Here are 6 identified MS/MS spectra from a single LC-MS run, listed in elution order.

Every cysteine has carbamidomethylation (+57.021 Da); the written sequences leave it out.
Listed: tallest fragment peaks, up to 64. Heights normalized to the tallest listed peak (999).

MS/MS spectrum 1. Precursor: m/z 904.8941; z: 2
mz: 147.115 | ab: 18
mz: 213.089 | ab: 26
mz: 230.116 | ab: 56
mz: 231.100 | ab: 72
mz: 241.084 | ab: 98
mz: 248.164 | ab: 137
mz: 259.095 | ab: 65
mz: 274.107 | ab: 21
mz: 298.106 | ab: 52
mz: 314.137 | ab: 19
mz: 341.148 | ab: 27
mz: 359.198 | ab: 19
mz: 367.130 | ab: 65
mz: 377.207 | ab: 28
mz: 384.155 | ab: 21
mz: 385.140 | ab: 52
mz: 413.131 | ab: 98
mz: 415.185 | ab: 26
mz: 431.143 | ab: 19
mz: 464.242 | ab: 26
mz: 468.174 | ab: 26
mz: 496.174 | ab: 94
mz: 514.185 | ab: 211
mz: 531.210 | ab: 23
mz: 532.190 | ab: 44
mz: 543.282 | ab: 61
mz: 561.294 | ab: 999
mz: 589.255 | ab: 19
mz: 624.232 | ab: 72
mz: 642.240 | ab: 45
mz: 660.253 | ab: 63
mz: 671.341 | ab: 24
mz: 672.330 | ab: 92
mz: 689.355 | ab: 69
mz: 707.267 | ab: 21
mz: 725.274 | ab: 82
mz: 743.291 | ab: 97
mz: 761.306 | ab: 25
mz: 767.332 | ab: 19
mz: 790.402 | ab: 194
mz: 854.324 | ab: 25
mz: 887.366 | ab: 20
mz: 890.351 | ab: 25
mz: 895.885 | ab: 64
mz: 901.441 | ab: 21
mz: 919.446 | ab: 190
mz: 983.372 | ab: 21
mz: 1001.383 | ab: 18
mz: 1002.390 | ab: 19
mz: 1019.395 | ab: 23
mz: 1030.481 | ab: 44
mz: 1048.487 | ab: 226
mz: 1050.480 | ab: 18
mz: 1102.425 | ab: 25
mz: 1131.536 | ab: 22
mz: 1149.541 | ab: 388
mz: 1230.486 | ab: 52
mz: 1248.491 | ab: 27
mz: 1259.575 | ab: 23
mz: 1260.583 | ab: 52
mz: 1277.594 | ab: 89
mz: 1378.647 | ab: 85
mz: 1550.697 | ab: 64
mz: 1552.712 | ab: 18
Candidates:
  EEGDTQTEETQPSETK [0.99]
PTMs: none
Protein: Eukaryotic translation initiation factor 2 subunit 2 (EIF2S2, P20042)
Position in protein: 27-42
Observed mass: 1807.774 Da
Fragment annotation:
147.115,y1
230.116,int TQ
231.100,a2
241.084,b2-H2O
248.164,y2
259.095,b2
274.107,int GDT
298.106,b3-H2O
314.137,int PSE
359.198,y3-H2O
377.207,y3
413.131,b4-H2O
415.185,int PSET
431.143,b4
464.242,y4
514.185,b5-H2O
532.190,b5
543.282,y5-H2O
561.294,y5
642.240,b6-H2O
660.253,b6
671.341,y6-H2O
672.330,y6-NH3
689.355,y6
743.291,b7-H2O
761.306,b7
767.332,y14-NH3 2+
790.402,y7
890.351,b8
895.885,precursor-H2O 2+
901.441,y8-H2O
919.446,y8
1001.383,b9-H2O
1002.390,b9-H2O isotope
1019.395,b9
1030.481,y9-H2O
1048.487,y9
1102.425,b10-H2O
1131.536,y10-H2O
1149.541,y10
1230.486,b11-H2O
1248.491,b11
1259.575,y11-H2O
1260.583,y11-NH3
1277.594,y11
1378.647,y12
1550.697,y14

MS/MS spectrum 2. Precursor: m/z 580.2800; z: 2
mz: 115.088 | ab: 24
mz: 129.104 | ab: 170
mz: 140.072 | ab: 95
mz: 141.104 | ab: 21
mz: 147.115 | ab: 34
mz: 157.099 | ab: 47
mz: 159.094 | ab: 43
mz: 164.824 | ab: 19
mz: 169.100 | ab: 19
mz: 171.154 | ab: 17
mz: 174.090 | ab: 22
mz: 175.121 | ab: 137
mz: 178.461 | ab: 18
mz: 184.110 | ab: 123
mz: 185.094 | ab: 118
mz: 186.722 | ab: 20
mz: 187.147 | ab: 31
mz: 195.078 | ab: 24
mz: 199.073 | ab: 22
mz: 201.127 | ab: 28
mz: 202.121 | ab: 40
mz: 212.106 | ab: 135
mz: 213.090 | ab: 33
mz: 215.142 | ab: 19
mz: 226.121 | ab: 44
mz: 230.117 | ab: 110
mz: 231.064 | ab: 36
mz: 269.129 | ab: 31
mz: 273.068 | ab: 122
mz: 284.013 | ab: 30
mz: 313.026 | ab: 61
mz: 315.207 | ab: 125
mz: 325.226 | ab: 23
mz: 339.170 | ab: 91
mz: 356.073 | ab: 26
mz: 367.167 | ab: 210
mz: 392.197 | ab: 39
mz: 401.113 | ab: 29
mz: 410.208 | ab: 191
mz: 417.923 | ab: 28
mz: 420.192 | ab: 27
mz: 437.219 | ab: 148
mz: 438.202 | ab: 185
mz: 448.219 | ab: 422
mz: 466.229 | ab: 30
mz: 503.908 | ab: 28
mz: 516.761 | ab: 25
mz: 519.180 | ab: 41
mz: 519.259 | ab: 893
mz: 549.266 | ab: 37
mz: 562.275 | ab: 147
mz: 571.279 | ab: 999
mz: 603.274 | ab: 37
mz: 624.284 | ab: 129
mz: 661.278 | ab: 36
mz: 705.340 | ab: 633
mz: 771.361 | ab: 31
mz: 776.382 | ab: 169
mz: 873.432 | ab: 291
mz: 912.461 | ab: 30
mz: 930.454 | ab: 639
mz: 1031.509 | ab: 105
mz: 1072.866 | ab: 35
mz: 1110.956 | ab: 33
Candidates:
  QTGPAWAGSER [0.99]
PTMs: none
Protein: Eukaryotic translation initiation factor 2 subunit 2 (EIF2S2, P20042)
Position in protein: 162-172
Observed mass: 1158.545 Da
Fragment annotation:
141.104,int PA-CO
159.094,W immonium
169.100,int PA
175.121,y1
202.121,a2
212.106,b2-H2O
213.090,b2-NH3
226.121,int GPA
230.117,b2
269.129,b3-H2O
367.167,b4-NH3
437.219,y8 2+
438.202,b5-NH3
448.219,y4
519.259,y5
571.279,precursor-H2O 2+
624.284,b6-NH3
705.340,y6
776.382,y7
873.432,y8
930.454,y9
1031.509,y10

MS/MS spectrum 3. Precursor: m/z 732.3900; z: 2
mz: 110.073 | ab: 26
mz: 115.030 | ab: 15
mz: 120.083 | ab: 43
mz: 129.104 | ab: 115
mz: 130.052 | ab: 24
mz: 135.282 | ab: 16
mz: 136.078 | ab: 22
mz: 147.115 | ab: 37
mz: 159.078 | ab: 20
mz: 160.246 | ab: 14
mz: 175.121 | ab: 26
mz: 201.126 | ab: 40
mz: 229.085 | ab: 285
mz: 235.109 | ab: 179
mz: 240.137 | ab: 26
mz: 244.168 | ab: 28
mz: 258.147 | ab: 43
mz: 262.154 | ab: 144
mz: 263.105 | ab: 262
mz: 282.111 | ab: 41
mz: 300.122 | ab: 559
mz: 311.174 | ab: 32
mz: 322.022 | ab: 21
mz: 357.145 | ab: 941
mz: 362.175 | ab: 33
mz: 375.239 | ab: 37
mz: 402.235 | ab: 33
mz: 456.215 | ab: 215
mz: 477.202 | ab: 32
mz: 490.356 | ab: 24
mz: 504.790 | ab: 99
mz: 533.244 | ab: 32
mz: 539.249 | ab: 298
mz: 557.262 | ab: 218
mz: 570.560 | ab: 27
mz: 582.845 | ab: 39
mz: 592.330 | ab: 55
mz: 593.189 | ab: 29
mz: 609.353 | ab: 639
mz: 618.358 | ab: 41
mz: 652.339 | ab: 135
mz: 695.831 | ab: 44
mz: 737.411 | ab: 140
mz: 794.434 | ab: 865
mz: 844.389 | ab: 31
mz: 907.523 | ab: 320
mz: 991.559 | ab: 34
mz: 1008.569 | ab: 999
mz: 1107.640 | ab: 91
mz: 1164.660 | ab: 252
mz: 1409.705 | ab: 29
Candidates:
  (ac)-GEAGVTLGQPHLSR [0.99]
PTMs: acetylation on the N-terminus
Observed mass: 1462.765 Da
Fragment annotation:
110.073,H immonium
175.121,y1
201.126,int VT
229.085,b2
240.137,int GVT-H2O
258.147,int GVT
262.154,y2
282.111,b3-H2O
300.122,b3
357.145,b4
375.239,y3
456.215,b5
504.790,y9 2+
539.249,b6-H2O
557.262,b6
592.330,y5-NH3
609.353,y5
618.358,y12 2+
652.339,b7-H2O
737.411,y6
794.434,y7
907.523,y8
1008.569,y9
1107.640,y10
1164.660,y11

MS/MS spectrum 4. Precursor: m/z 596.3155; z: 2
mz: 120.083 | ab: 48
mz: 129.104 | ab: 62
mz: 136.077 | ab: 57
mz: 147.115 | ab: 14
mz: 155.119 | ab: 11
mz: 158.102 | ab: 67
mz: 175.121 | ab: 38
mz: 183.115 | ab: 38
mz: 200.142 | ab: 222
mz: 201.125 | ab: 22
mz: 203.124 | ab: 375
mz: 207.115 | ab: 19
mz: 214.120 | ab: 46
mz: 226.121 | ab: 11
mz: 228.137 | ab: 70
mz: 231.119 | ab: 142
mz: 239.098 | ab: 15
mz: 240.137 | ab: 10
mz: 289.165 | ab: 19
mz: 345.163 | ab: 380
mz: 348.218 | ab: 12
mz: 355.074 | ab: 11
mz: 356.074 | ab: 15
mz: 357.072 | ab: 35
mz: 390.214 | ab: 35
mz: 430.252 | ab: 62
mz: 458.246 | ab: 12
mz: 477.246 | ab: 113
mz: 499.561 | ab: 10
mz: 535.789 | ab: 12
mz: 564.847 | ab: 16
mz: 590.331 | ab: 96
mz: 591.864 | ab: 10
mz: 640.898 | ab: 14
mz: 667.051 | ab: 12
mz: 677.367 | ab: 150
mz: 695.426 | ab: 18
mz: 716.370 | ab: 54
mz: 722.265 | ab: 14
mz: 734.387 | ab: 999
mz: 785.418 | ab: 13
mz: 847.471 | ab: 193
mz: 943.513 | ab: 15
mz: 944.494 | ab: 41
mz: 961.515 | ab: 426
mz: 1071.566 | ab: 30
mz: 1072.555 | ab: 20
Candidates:
  MVNIGSLSTGGR [0.99]
PTMs: none
Observed mass: 1190.616 Da
Fragment annotation:
175.121,y1
183.115,int SL-H2O
200.142,int NI-CO
201.125,int SL
203.124,a2
214.120,int VN
228.137,int NI
231.119,b2
289.165,y3
345.163,b3
390.214,y4
430.252,a4
458.246,b4
477.246,y5
590.331,y6
677.367,y7
716.370,y8-H2O
734.387,y8
847.471,y9
943.513,y10-H2O
944.494,y10-NH3
961.515,y10

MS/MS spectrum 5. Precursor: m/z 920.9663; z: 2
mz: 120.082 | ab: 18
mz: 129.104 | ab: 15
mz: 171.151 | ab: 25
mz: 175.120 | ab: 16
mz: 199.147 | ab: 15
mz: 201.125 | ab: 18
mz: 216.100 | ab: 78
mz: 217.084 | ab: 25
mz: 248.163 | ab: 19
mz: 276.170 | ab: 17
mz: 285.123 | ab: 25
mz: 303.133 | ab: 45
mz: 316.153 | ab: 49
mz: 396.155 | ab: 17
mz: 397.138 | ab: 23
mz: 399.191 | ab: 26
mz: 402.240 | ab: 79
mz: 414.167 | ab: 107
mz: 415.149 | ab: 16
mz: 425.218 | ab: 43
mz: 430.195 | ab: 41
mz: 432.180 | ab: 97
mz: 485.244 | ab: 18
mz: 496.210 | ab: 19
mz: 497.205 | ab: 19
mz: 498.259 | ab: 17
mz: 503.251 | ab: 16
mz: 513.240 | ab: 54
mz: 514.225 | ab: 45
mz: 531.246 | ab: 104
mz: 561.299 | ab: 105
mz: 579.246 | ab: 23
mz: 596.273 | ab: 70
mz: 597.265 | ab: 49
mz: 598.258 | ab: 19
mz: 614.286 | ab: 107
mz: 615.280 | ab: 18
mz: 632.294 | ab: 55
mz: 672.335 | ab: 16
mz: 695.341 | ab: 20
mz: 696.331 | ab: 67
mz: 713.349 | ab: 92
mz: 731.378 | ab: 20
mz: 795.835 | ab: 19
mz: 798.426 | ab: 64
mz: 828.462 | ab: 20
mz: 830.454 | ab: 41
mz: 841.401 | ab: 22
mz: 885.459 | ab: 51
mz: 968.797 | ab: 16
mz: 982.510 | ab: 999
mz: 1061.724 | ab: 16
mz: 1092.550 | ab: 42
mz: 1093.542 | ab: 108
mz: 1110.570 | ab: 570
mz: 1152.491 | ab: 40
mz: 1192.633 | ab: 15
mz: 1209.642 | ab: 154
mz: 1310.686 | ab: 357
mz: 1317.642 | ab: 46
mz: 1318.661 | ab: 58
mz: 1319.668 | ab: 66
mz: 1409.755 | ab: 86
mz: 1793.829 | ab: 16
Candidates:
  TNSEVTVQPSPYLSYR [0.99]
PTMs: none
Protein: Translation initiation factor eIF2 assembly protein (CDC123, O75794)
Position in protein: 290-305
Observed mass: 1839.918 Da
Fragment annotation:
175.120,y1
201.125,int VT
216.100,b2
217.084,int SE
285.123,b3-H2O
303.133,b3
316.153,int SEV
414.167,b4-H2O
415.149,b4-NH3
425.218,y3
430.195,int NSEV
432.180,b4
503.251,a5
513.240,b5-H2O
514.225,b5-NH3
531.246,b5
614.286,b6-H2O
632.294,b6
713.349,b7-H2O
798.426,y6
885.459,y7
982.510,y8
1092.550,y9-H2O
1093.542,y9-NH3
1110.570,y9
1209.642,y10
1310.686,y11
1409.755,y12

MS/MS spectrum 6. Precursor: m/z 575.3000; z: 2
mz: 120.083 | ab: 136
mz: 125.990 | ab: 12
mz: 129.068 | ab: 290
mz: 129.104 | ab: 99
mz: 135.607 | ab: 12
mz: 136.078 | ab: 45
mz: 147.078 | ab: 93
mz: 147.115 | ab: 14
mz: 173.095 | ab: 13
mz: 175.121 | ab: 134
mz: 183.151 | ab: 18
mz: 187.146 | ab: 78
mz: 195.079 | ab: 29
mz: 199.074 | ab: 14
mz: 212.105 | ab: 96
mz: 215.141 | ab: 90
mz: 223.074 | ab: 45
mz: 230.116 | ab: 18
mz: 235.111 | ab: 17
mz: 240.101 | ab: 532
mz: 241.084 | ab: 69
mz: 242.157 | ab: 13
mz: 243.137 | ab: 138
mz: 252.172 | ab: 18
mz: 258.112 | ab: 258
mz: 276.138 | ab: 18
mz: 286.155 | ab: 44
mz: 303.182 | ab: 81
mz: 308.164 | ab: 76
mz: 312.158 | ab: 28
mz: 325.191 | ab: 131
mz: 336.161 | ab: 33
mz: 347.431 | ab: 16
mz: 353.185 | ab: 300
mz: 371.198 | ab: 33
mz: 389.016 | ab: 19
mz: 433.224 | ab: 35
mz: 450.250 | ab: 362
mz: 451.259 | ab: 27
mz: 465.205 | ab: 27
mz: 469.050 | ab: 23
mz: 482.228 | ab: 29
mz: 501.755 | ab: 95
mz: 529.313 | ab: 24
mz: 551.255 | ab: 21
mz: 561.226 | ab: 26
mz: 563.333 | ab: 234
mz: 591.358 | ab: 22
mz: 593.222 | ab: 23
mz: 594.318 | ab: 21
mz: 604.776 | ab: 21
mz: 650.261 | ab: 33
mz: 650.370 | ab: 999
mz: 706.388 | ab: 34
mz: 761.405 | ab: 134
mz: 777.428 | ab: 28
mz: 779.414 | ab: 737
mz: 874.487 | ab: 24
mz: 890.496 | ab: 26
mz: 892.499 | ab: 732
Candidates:
  EQLESLFQR [0.99]
PTMs: none
Protein: Eukaryotic translation initiation factor 2 subunit 1 (EIF2S1, P05198)
Position in protein: 125-133
Observed mass: 1148.585 Da
Fragment annotation:
120.083,F immonium
175.121,y1
215.141,int LE-CO
230.116,a2
240.101,b2-H2O
241.084,b2-NH3
243.137,int LE
258.112,b2
276.138,int FQ
286.155,y2-NH3
303.182,y2
353.185,b3-H2O
371.198,b3
433.224,y3-NH3
450.250,y3
482.228,b4-H2O
563.333,y4
650.370,y5
761.405,y6-H2O
779.414,y6
874.487,y7-H2O
892.499,y7

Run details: Sample organism: Homo sapiens. The peptide ions were fragmented by HCD.